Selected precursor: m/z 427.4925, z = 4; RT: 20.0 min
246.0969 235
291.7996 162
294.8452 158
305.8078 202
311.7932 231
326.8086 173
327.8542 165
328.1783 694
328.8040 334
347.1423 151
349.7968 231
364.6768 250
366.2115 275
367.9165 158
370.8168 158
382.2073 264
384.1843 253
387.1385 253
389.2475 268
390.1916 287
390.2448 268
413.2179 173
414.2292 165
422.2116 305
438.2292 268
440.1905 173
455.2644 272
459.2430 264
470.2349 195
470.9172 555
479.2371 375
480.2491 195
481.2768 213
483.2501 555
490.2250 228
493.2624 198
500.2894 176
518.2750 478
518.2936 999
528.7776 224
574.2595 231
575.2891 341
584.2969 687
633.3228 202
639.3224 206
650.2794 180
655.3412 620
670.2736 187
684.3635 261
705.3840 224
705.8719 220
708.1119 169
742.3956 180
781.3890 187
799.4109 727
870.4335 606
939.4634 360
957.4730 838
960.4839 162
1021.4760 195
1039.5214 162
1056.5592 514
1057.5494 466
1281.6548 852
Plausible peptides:
- VVVKPQVSAGSHETIR: very high
Calculated monoisotopic mass: 1705.9475 Da
Precursor mass error: -3.9 ppm
Backbone bonds with an ion: 10 of 15
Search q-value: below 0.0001
Observed mass: 1705.941 Da
Specificity: one end was not made by the enzyme
Residues whose order the peaks leave open: P5-Q6, T14-R16
Fragment matches: y5++ = 328.1783, y3 = 389.2475, y9-H2O++ = 470.2349, y9++ = 479.2371, y4-H2O = 500.2894, y4 = 518.2936, y10++ = 528.7776, y11-NH3++ = 584.2969, y5 = 655.3412, y13++ = 705.3840, y6 = 742.3956, y7-H2O = 781.3890, y7 = 799.4109, y8 = 870.4335, y9-H2O = 939.4634, y9 = 957.4730, y10-NH3 = 1039.5214, y10 = 1056.5592, y12 = 1281.6548

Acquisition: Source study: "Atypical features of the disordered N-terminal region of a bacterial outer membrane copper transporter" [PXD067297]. The biological source of the sample is Caulobacter vibrioides NA1000. Recorded for this sample: strain: NA1000; medium: PYE. Proteins were subjected to digestion with trypsin. The instrument was timsTOF Pro.